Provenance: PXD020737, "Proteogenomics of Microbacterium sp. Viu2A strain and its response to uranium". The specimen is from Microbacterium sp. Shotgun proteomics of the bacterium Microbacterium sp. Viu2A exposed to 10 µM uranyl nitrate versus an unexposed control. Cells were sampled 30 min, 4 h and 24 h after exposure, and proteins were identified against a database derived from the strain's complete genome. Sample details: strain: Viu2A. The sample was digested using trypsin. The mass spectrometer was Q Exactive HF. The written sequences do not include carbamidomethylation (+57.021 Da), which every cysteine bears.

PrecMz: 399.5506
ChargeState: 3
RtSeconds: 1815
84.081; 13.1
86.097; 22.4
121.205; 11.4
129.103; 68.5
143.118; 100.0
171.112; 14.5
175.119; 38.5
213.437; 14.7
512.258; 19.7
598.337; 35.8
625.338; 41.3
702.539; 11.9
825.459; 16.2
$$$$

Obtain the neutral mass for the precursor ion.
From (m/z − 1.00728) × 3 we get 1195.630 Da.

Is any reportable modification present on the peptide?
No, none to report.

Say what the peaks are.
143.118: a2, 625.338: y5, 175.119: y1, 86.097: L/I immonium, 512.258: y4, 825.459: y7, 171.112: b2

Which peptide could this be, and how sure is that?
AVSNSILHAER
ID confidence: high